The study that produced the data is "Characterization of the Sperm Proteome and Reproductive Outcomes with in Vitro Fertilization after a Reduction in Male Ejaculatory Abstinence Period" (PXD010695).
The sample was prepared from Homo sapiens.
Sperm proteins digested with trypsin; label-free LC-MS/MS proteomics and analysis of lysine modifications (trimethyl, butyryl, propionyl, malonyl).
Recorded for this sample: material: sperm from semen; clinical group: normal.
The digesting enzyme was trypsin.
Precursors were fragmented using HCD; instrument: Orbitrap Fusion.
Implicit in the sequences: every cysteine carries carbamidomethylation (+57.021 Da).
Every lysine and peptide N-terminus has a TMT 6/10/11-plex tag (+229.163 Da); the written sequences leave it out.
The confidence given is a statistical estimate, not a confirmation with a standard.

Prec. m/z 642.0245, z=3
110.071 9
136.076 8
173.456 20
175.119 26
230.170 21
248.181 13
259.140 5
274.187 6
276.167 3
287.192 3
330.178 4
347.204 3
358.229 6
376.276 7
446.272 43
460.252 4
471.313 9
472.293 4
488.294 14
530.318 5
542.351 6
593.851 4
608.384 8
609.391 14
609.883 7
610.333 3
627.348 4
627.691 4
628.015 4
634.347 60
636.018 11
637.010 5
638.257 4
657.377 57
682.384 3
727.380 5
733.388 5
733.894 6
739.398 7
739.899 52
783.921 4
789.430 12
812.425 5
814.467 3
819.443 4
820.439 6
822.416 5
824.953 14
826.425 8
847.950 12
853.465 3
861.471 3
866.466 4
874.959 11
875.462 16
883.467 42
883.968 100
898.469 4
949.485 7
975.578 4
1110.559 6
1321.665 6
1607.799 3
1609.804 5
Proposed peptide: GALADYEGKDVATR - 0.99
Molecular formula: C78[13C]8H140N20[15N]2O27
Intensity explained: 52%
Bonds covered: 12 of 13
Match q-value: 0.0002
From protein: Zinc finger protein 185 (ZNF185, O15231)
Position in protein: 403-416
Taxon: Homo sapiens
Fragment annotation: [(136.08, "imm Y"), (175.12, "y1"), (230.17, "intact tag"), (259.14, "y2-NH3"), (276.17, "y2"), (287.19, "b1"), (330.18, "y3-NH3"), (347.20, "y3"), (358.23, "b2"), (446.27, "y4"), (471.31, "b3"), (488.29, "y7++"), (530.32, "internal GKD"), (542.35, "b4"), (634.35, "y9++"), (636.02, "p-H2O+++"), (657.38, "b5"), (682.38, "b9++"), (727.38, "y11++"), (739.90, "b10++"), (783.92, "y12++"), (789.43, "b11++"), (819.44, "y13++"), (820.44, "b6"), (824.95, "b12++"), (866.47, "b13-H2O++"), (949.49, "b7"), (975.58, "y7")]